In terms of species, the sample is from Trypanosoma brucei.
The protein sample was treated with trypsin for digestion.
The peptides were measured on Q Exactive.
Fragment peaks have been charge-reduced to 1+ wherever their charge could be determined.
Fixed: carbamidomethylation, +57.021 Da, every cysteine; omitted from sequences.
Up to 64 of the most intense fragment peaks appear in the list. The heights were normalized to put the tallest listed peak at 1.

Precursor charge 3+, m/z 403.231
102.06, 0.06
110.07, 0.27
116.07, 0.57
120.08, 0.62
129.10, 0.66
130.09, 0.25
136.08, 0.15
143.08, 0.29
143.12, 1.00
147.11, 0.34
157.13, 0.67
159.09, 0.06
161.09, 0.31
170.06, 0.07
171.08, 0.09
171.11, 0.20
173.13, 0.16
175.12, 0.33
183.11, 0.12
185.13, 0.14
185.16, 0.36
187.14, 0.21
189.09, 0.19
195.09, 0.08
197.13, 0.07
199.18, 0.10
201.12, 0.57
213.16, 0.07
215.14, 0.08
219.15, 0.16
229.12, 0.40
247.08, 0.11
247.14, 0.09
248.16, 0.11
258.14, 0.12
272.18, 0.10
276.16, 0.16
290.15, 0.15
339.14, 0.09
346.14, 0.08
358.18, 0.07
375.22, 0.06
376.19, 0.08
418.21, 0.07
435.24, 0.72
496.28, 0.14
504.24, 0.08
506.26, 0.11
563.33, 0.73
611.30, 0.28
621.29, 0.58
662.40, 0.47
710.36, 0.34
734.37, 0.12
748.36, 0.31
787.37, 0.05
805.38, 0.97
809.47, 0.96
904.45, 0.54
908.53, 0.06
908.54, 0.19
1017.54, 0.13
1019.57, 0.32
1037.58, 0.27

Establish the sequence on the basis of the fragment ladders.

Precursor m/z = 403.231, charge = 3+, neutral mass = 1206.671 Da.

y series, C-terminal end first, starting from the mass of water plus a proton (19.018):
y1 175.12: +156.10 = R
y3 435.24: +260.12 = a gap consistent with L/I + M(+15.99), or P + Y
y4 563.33: +128.09 = K
y5 662.40: +99.07 = V
y6 809.47: +147.07 = F
y7 908.54: +99.07 = V
y8 1037.58: +129.04 = E
From the final y ion to the full peptide (MH+): 170.10 = a gap consistent with A + V, or G + L/I

So far the sequence reads [170.10]EVFVK[260.12]R, with masses in place of the unread parts.

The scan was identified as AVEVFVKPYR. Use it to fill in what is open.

170.10 = AV (calculated 170.106)
260.12 = PY (calculated 260.116)
Total: 1206.676 Da calculated, 1206.671 Da from the precursor.

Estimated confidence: 99%
Matched peaks:
175.12 → y1
435.24 → y3
563.33 → y4
662.40 → y5
809.47 → y6
908.54 → y7
1037.58 → y8
171.11 → b2
418.21 → y3-NH3
1019.57 → y8-H2O
143.12 → a2
358.18 → int(EVF-H2O)
376.19 → int(EVF)
102.06 → immonium E
120.08 → immonium F
136.08 → immonium Y